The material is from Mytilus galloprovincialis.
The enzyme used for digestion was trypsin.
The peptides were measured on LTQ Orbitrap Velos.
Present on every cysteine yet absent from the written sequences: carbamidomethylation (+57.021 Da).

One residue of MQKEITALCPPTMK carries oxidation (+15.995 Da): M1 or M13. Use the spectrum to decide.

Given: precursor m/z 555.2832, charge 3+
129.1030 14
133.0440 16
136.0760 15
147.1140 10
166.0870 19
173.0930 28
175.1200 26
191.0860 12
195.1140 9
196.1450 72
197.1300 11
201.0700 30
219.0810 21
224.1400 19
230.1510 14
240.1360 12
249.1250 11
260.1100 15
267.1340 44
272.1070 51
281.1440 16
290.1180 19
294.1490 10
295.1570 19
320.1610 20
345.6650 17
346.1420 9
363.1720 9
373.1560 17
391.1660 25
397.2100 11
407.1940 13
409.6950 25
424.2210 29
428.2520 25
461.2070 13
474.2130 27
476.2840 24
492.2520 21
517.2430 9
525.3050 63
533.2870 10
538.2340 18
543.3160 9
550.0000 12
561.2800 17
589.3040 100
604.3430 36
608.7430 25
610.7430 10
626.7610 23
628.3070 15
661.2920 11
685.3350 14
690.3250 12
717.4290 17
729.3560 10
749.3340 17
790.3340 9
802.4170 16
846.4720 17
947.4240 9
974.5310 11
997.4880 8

The site is M13, that is, MQKEITALCPPTM(ox)K. Placement on M13 fits y5(2+) at 295.1570, y4 at 492.2520 and y5 at 589.3040; placement on M1 does not.

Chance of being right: 99%
Interpreted peaks:
y1	147.11
y2	294.15
y4	492.25
y5	589.30
y5(2+)	295.16
y6	749.33
b2	260.11
b4	517.24
b7	802.42
y1-H2O	129.10
y2-CH4SO	230.15
y4-CH4SO	428.25
y5-CH4SO	525.31
y6-CH4SO	685.34
imm. C(cam)	133.04